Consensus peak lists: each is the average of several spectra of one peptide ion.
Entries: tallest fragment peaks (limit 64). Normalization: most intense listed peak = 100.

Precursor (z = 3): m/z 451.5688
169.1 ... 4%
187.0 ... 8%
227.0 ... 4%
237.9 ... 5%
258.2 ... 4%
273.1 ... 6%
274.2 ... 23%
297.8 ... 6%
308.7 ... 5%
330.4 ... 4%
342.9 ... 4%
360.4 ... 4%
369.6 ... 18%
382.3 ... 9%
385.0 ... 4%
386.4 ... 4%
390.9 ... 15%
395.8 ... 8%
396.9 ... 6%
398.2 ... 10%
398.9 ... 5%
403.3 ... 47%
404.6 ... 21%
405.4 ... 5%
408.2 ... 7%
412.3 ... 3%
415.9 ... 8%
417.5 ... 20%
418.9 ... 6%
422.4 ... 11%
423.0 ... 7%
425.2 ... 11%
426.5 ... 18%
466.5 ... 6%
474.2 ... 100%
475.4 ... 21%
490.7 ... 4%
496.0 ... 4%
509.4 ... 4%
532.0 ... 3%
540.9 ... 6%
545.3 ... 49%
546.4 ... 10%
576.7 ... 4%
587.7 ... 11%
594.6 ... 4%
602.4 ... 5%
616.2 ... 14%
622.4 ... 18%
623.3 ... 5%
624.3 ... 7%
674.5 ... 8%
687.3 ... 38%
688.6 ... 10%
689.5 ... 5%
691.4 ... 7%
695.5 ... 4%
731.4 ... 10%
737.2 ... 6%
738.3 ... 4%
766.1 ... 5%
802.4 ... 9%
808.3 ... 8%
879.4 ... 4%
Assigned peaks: y2 at 274.2; y3 at 403.3; y4 at 474.2; y5 at 545.3; y6 at 616.2; y6(2+) at 308.7; y7 at 731.4; y8(2+) at 415.9; b6 at 622.4; b7(2+) at 369.6; b8 at 808.3; b8(2+) at 404.6; b9 at 879.4; y4+i at 475.4; y5+i at 546.4; b6+i at 623.3
First choice: LSHQGVDAAAEVR
Confidence in the match: 99%
Next best: none found
Modifications: none
Elemental formula: C56H93N19O20
Monoisotopic mass: 1351.6844 Da
Bonds covered: 7 of 12
Species: Schizosaccharomyces pombe

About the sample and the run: Taxon: Schizosaccharomyces pombe. Fragment ions were generated by CID. Fragment masses are of low resolution, good to about 0.5 m/z.